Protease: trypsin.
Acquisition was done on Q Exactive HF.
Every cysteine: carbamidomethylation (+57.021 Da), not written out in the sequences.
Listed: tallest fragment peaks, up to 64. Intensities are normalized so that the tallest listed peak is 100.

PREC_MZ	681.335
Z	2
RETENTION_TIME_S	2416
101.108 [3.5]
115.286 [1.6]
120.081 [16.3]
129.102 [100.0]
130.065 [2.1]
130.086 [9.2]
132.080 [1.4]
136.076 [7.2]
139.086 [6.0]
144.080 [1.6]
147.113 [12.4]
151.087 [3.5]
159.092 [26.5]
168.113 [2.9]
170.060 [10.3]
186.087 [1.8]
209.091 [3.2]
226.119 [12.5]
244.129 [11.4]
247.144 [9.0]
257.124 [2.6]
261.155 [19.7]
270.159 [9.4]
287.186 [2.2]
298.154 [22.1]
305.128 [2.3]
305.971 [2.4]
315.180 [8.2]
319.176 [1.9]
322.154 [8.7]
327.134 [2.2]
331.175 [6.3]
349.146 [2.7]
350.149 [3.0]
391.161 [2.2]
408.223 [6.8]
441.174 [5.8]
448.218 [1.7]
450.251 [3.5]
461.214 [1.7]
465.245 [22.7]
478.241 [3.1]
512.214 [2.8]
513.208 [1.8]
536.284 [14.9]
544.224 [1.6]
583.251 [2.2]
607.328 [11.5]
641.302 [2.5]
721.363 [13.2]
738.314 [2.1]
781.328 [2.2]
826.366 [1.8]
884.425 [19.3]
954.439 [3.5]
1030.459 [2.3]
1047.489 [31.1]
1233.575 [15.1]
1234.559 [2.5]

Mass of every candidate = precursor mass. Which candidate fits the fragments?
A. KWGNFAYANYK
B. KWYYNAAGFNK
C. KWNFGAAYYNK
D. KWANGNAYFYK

B
For the b and y ions, the match counts are 4 for A, 14 for B, 5 for C and 4 for D.

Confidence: high
Fragment ions: 147.113 y1, 261.155 y2, 408.223 y3, 465.245 y4, 536.284 y5, 607.328 y6, 721.363 y7, 884.425 y8, 1047.489 y9, 1233.575 y10, 315.180 b2, 478.241 b3, 641.302 b4, 954.439 b8, 129.102 y1-H2O, 130.086 y1-NH3, 244.129 y2-NH3, 448.218 y4-NH3, 1030.459 y9-NH3, 298.154 b2-NH3, 461.214 b3-NH3, 738.314 b5-NH3, 101.108 a1, 287.186 a2, 450.251 a3, 186.087 internal NA, 257.124 internal NAA, 322.154 internal WY-CO, 327.134 internal YY, 350.149 internal WY, 441.174 internal YYN, 512.214 internal YYNA, 120.081 immonium F, 136.076 immonium Y, 159.092 immonium W